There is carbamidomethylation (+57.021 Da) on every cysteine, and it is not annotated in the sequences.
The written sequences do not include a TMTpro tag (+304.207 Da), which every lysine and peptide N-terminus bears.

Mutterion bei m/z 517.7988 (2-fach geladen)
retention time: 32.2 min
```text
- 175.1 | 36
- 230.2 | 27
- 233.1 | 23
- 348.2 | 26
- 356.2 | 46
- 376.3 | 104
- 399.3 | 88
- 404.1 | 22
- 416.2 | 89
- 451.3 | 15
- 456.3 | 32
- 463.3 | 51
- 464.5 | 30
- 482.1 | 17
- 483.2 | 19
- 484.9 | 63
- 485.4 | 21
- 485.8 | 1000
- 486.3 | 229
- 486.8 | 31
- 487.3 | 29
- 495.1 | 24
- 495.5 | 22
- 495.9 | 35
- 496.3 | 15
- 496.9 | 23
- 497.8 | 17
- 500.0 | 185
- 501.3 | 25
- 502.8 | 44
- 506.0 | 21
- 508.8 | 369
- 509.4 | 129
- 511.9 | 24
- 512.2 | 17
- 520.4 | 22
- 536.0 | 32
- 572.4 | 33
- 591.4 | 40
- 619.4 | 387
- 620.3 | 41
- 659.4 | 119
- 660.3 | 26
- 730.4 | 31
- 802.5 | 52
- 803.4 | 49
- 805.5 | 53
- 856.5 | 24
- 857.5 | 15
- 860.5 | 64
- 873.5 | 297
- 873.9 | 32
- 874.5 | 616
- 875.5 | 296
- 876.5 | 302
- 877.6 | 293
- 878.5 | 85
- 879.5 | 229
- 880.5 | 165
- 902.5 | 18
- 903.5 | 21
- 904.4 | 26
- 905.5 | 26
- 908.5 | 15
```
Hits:
1. ASGVPSGR (99%)
Chemical formula: C37[13C]7H76N12[15N]2O14 | Calculated monoisotopic mass: 1033.5841 Da | Precursor mass error: -1.0 ppm | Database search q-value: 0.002 | From protein: tRNA (guanine(26)-N(2))-dimethyltransferase (TRMT1, Q9NXH9) | Protein's organism: Homo sapiens | Order not fixed by the main ion series: P5-S6
Annotation:
175.1 y1
348.2 a1
376.3 b1
399.3 y4-NH3
416.2 y4
463.3 b2
508.8 parent-H2O^2+
520.4 b3
572.4 y6
591.4 a4
619.4 b4
620.3 b4 M+1
659.4 y7
660.3 y7 M+1
803.4 b6
860.5 b7

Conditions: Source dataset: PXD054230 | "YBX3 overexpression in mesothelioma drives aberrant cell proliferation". Species sampled: Homo sapiens. Experimental condition: material: cultured cells; extract: OOPS interface (RNA-bound proteins); mixed conditions: mesothelioma patient-derived cell lines 7T, 8T, 13T and healthy primary control cells. Proteins were cut into peptides with trypsin. The mass spectrometer used was Orbitrap Fusion Lumos, with CID as the fragmentation method. The fragment scans are low resolution (about ±0.5 m/z).